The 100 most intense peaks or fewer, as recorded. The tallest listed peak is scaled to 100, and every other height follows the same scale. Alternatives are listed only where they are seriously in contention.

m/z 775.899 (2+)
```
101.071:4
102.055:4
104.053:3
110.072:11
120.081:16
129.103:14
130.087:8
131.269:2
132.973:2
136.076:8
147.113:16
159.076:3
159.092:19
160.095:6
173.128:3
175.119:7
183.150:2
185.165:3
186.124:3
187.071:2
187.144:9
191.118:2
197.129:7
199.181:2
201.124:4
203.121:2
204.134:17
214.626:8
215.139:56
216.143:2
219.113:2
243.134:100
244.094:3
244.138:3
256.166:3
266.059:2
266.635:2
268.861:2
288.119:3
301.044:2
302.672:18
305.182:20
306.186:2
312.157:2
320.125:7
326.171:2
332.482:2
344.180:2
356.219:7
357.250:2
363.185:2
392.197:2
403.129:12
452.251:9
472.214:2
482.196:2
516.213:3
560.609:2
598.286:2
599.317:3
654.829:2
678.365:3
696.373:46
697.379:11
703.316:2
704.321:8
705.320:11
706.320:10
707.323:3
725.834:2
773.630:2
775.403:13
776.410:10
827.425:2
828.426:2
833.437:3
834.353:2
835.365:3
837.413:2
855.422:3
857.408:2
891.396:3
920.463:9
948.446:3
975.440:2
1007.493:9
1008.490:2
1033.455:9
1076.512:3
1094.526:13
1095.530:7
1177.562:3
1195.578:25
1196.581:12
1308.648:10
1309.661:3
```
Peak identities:
147.11 y1+ +K
204.13 y2+ +G
305.18 y3+ +T
452.25 y4+ +F
599.32 y5+ +F
696.37 y6+ +P
833.44 y7+ +H
920.46 y8+ +S
1007.49 y9+ +S
1094.53 y10+ +S
1195.58 y11+ +T
598.29 y11++
1308.65 y12+ +I
654.83 y12++
243.13 b2+ +LE
356.22 b3+ +I
855.42 b8+
129.10 y1-H2O+
130.09 y1-NH3+
186.12 y2-H2O+
678.37 y6-H2O+
1076.51 y10-H2O+
1177.56 y11-H2O+
837.41 b8-H2O+
215.14 a2+
827.43 a8+
159.08 TG internal
326.17 EIT-H2O internal
344.18 EIT internal
392.20 PFF internal
102.06 imm E
110.07 imm H
120.08 imm F
216.14 a2+ M+1
244.14 b2+ M+1
306.19 y3+ M+1
697.38 y6+ M+1
828.43 a8+ M+1
1008.49 y9+ M+1
1095.53 y10+ M+1
1196.58 y11+ M+1
1309.66 y12+ M+1
Match: LEITSSSHPFFTGK
P(correct): 99%
Other contenders: none
Mods: none; Explained intensity: 66%; Backbone bonds with an ion: 12 of 13; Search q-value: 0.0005; Order not shown by the fragments: L1-E2

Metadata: Sample conditions: organism: mouse gut metagenome; material: faeces. Protein digestion was performed with trypsin. Setup: Q Exactive HF, HCD.